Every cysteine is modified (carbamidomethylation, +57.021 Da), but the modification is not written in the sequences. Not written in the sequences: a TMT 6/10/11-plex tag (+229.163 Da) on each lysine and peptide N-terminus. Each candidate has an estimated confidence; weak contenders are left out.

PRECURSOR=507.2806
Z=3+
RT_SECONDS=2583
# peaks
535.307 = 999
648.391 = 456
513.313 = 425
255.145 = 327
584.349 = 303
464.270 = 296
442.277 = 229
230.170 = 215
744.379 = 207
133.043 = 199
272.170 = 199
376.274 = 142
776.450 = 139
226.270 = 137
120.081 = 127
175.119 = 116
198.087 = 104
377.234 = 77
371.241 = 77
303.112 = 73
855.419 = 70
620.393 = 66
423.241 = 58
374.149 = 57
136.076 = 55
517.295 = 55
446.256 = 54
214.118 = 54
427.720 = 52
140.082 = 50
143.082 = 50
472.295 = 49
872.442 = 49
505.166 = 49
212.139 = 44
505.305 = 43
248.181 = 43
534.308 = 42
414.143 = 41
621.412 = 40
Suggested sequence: FSAIQCAAAVPR - very strong
PTMs: only the fixed ones | Formula: C64[13C]4H111N18[15N]O18S | Theoretical neutral mass: 1518.8180 Da | Error: +1.3 ppm | Explained intensity: 84% | Backbone bonds with an ion: 11 of 11 | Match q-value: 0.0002 | Organism: Homo sapiens | Precursor neutral mass: 1518.820 Da | Order not shown by the fragments: none
Peaks accounted for: 175.119 -> y1, 272.170 -> y2, 371.241 -> y3, 442.277 -> y4, 513.313 -> y5, 584.349 -> y6, 744.379 -> y7, 872.442 -> y8, 377.234 -> b1, 464.270 -> b2, 535.307 -> b3, 648.391 -> b4, 776.450 -> b5, 255.145 -> y2-17, 855.419 -> y8-17, 446.256 -> b2-18, 517.295 -> b3-18, 620.393 -> a4, 143.082 -> AA internal, 214.118 -> AAA internal, 303.112 -> CAA internal, 374.149 -> CAAA internal, 120.081 -> F immonium, 133.043 -> C(cam) immonium, 230.170 -> cleaved tag

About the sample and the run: The sample originates from Homo sapiens. Experimental condition: strain: SaOS-2; material: osteosarcoma cells; tmt mix: MST4 overexpression and empty vector control, three replicates each. Proteolytic enzyme: trypsin. MS/MS on Orbitrap Fusion, fragmentation by HCD.